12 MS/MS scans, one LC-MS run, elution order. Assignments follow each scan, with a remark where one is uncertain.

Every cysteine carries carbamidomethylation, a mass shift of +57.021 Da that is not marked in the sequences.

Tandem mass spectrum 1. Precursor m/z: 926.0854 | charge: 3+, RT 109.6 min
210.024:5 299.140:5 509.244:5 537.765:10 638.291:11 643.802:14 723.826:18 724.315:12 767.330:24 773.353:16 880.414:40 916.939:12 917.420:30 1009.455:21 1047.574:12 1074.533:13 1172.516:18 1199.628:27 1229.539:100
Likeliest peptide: HKLHICGNNPDCVGYEIEEGNYR at M+2
Conf.: good, 90%
Other candidates: none in contention
Modifications: only the fixed ones; Species: Pseudomonas putida; Neutral mass: 2775.234 Da (M+2 peak); Residues the ladder does not order: H1-N9, P10-D11, G20-R23
Peaks accounted for: y4 = 509.244 | b9 2+ = 537.765 | y5 = 638.291 | b11 2+ = 643.802 | b12 2+ = 723.826 | y6 = 767.330 | b13 2+ = 773.353 | y7 = 880.414 | y8 = 1009.455 | y9 = 1172.516 | y10 = 1229.539

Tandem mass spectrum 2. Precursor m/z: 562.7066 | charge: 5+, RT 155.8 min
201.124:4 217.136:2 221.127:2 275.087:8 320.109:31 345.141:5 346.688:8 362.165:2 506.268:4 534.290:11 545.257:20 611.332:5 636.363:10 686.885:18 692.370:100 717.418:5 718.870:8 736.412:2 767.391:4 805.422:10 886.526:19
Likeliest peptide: VLKDEGYIAGYQVTGEAKPSLSIELK at M+1
Conf.: tentative, 45%
Other candidates: VLKDEGYIAGYQVTADAKPSLSIELK at M+1, speculative, 15%; other, tentative, 40%
Neutral mass: 2808.497 Da (M+1 peak)
Peaks accounted for for the first candidate: y12 2+ = 636.363 | y13 2+ = 686.885 | b13 2+ = 718.870 | y14 2+ = 736.412 | b7 = 805.422 | y8 = 886.526

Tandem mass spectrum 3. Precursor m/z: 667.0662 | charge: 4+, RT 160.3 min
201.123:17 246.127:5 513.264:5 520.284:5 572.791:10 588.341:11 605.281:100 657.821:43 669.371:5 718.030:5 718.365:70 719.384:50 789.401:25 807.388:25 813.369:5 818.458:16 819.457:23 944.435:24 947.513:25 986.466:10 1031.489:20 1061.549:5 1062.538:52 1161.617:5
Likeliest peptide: VQRGDIMADGPSTDMGELALGQNMR at M+3
Conf.: tentative, 60%
Other candidates: other, tentative, 40%
Neutral mass: 2664.236 Da (M+3 peak)
Peaks accounted for: y5 = 605.281 | b6 = 669.371 | y6 = 718.365 | y7 = 789.401 | b9 = 986.466

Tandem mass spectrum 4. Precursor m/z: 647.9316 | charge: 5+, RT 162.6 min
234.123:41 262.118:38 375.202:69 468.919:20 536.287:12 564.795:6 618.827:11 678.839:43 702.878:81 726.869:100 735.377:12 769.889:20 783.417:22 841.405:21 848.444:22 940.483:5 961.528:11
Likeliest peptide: GELHVISAHPSPMLSASDPAFQLSDTIEKR at M+2
Conf.: good, 90%
Other candidates: none in contention
Modifications: none; Species: Pseudomonas putida; Neutral mass: 3234.622 Da (M+2 peak); Residues the ladder does not order: G1-V5, I6-S11, P12-M13, S15-D18, P19-A20, F21-Q22, S24-R30
Peaks accounted for: y12 3+ = 468.919 | b5 = 536.287 | b11 2+ = 564.795 | y10 2+ = 618.827 | b13 2+ = 678.839 | y12 2+ = 702.878 | b14 2+ = 735.377 | b15-H2O 2+ = 769.889 | y7 = 848.444 | y8 = 961.528

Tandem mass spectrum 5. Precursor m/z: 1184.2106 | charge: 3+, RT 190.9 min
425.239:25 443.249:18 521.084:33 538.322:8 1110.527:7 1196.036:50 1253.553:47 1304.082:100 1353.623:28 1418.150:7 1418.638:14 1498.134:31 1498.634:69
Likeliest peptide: VIETLCEVTN(deam)GDAFVTSDVGQHQMFAAQYYR
Conf.: tentative, 55%
Other candidates: other, tentative, 45%
Neutral mass: 3549.610 Da
Peaks accounted for: b4-H2O = 425.239 | b4 = 443.249 | b5-H2O = 538.322 | y21 2+ = 1196.036 | y22 2+ = 1253.553 | y23 2+ = 1304.082 | y24 2+ = 1353.623 | y25 2+ = 1418.150 | y26 2+ = 1498.134 | y26 2+ M+1 = 1498.634

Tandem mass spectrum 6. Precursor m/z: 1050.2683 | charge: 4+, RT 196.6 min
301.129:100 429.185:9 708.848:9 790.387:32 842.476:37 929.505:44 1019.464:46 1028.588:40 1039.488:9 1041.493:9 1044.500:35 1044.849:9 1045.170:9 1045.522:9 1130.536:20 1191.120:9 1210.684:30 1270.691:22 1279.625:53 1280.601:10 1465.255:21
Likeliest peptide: YHQGFSSNVM(ox)TPGGEVHLAMAFNPSHLEIVSPVVEGSVR at M+2
Conf.: speculative, 30%
Other candidates: YHQGFSSNVMTPGGEVHLAM(ox)AFNPSHLEIVSPVVEGSVR at M+2, speculative, 20%; YHQGFSSNVM(ox)TPGGEVHLAMAFN(deam)PSHLEIVSPVVEGSVR at M+1, speculative, 5%; other, tentative, 45%
Neutral mass: 4197.044 Da (M+2 peak)
Peaks accounted for for the first candidate: b2 = 301.129 | b3 = 429.185 | y8 = 842.476 | y9 = 929.505 | y10 = 1028.588 | precursor-NH3 4+ = 1045.522 | y12 = 1270.691

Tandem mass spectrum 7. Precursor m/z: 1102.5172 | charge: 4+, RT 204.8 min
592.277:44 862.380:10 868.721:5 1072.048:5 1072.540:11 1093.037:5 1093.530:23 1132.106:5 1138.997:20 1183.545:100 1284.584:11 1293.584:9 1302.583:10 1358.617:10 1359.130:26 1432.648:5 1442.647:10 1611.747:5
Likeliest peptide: MPSALDNRPMRFDEWEDVSPQTIFVSATPGPYEAEHAGR at M+3
Conf.: tentative, 55%
Other candidates: other, tentative, 45%
Neutral mass: 4406.040 Da (M+3 peak)
Peaks accounted for: y11 2+ = 592.277 | b19 2+ = 1138.997 | y11 = 1183.545 | y12 = 1284.584 | b22-NH3 2+ = 1293.584 | b23 2+ = 1358.617 | b23 2+ M+1 = 1359.130 | y14 = 1442.647

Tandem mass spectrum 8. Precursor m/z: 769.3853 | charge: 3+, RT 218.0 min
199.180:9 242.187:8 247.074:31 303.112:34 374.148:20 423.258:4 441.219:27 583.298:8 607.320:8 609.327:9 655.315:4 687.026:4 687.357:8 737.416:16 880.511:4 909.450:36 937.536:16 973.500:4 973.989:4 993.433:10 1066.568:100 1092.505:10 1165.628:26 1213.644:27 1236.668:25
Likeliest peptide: MDLKGFDEGVFESIKADYLK at M+1
Conf.: firm, 99%
Other candidates: none in contention
Modifications: none; Species: Pseudomonas putida; Neutral mass: 2305.134 Da (M+1 peak); Residues the ladder does not order: M1-D2, G5-G9, S13-I14, A16-D17, Y18-K20
Peaks accounted for: y2-H2O = 242.187 | b2 = 247.074 | y3 = 423.258 | y10 2+ = 607.320 | y5 = 609.327 | y18 3+ = 687.026 | y18 3+ M+1 = 687.357 | y6 = 737.416 | y16 2+ = 909.450 | y8 = 937.536 | y17 2+ = 973.500 | b9 = 993.433 | y9 = 1066.568 | b10 = 1092.505 | y10 = 1213.644

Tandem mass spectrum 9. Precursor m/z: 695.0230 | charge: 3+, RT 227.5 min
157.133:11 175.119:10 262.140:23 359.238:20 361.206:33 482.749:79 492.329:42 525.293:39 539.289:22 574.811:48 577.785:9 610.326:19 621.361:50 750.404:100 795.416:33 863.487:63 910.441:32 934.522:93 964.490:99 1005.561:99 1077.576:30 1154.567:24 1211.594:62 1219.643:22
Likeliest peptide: ISMAIGAVQGPFDCYLALR at M+1
Conf.: fair, 75%
Other candidates: ISMAVGAIQGPFDCYLALR at M+1, speculative, 15%
Neutral mass: 2082.047 Da (M+1 peak)
Peaks accounted for for the first candidate: y1 = 175.119 | y3 = 359.238 | y9 2+ = 577.785 | y6 = 795.416 | y7 = 910.441 | y9 = 1154.567 | y10 = 1211.594

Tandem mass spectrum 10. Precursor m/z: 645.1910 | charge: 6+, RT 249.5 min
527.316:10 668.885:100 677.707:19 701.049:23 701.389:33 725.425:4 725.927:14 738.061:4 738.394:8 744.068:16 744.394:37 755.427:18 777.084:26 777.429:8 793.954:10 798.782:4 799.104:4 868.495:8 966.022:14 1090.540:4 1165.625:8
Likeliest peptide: ATQLLLDIVGGEAGPVVEAVSEQHLPQVAPVTLRAER at M+3
Conf.: good, 90%
Other candidates: none in contention
Modifications: none; Species: Pseudomonas putida; Neutral mass: 3865.102 Da (M+3 peak); Residues the ladder does not order: A1-L5, L6-D7, I8-V16, A19-V20, S21-Q23, P26-R37
Peaks accounted for: b5 = 527.316 | y12 2+ = 668.885 | y19 3+ = 701.049 | y19 3+ M+1 = 701.389 | y13 2+ = 725.425 | y13 2+ M+1 = 725.927 | b7-NH3 = 738.394 | y20 3+ = 744.068 | b7 = 755.427 | y21 3+ = 777.084 | y14 2+ = 793.954 | y17 2+ = 966.022

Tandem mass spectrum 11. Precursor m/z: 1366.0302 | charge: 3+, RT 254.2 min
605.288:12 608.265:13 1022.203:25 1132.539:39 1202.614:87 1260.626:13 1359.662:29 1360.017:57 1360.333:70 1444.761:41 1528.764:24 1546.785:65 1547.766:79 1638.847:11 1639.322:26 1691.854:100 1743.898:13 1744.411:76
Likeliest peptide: YTTNQPIAIHEFLYPLVQGYDSVALKADVELGGTDQK at M+2
Conf.: tentative, 55%
Other candidates: YTSQQPIAIHEFLYPLVQGYDSVALKADVELGGTDQK at M+2, speculative, 20%; YTTNQPIAIHEFLYPLVQ(deam)GYDSVALKADVELGGTDQK at M+1, speculative, 10%
Neutral mass: 4095.069 Da (M+2 peak)
Peaks accounted for for the first candidate: y6 = 605.288 | b5 = 608.265 | y11 = 1132.539 | y12 = 1260.626 | precursor-NH3 3+ = 1359.662 | y14 = 1444.761 | b13 = 1528.764 | y28 2+ = 1546.785 | y30 2+ = 1638.847 | b14 = 1691.854 | y32 2+ = 1743.898 | y32 2+ M+1 = 1744.411

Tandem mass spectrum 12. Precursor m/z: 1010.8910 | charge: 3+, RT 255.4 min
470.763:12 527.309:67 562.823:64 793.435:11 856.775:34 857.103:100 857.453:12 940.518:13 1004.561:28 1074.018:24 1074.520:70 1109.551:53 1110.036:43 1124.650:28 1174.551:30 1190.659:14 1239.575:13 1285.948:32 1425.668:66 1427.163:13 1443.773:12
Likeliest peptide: RIEAVTGAAALAYLNAAEEQVKEAAQLVK at M+3
Conf.: tentative, 55%
Other candidates: other, tentative, 45%
Neutral mass: 3029.651 Da (M+3 peak)
Peaks accounted for: b10 2+ = 470.763 | b11 2+ = 527.309 | b12 2+ = 562.823 | b16 2+ = 793.435 | b10 = 940.518

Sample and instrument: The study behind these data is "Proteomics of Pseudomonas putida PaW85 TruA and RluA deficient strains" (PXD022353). The sample derives from Pseudomonas putida KT2440. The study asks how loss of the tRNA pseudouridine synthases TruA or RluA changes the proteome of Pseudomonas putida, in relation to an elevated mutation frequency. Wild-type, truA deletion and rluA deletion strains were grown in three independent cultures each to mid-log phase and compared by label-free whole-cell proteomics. Sample conditions: strain: PaW85 (KT2440 isogenic); material: whole cells; genotype: wild type; medium: M9 glucose + casamino acids; time: mid-log phase. The peptides come from proteins digested with trypsin. For these measurements the instrument was LTQ Orbitrap XL.